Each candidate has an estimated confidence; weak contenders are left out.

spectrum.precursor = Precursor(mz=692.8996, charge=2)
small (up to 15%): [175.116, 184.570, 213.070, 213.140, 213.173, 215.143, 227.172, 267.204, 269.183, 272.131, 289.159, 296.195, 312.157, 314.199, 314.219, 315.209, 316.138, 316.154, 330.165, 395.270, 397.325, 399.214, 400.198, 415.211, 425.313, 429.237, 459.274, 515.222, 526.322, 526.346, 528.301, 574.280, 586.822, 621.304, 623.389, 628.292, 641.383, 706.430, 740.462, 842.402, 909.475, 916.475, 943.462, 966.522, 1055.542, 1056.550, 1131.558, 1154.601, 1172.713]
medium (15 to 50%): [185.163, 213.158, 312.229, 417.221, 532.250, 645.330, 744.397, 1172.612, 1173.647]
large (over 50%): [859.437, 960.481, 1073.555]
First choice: LVVITDVIDQNR
Confidence: firm, 99%
Next best: none found
Elemental formula: C60H105N17O20; Theoretical neutral mass: 1383.7722 Da; Protein match: Large ribosomal subunit protein eL14 domain-containing protein (CHLRE_17g701200v5, A8IQE3); Location: 24-35; Order not fixed by the main ion series: L1-V2
Peak annotations: y1 175.116 | a2 185.163 | b2 213.158 | y2-17 272.131 | y2 289.159 | int. ITD-18 312.157 | b3 312.229 | int. ITD 330.165 | y3-17 400.198 | y3 417.221 | b4 425.313 | int. VITD 429.237 | y4-17 515.222 | y4 532.250 | y10^2 586.822 | y5-17 628.292 | b6 641.383 | y5 645.330 | b7 740.462 | y6 744.397 | y7-17 842.402 | y7 859.437 | y8-17 943.462 | y8 960.481 | y9-18 1055.542 | y9-17 1056.550 | y9 1073.555 | y10-18 1154.601 | y10 1172.612

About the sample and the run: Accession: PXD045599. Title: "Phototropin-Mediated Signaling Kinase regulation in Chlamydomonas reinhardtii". Sampled organism(s): Chlamydomonas reinhardtii. Protease for the digest: trypsin. The measurements were made on TripleTOF 5600.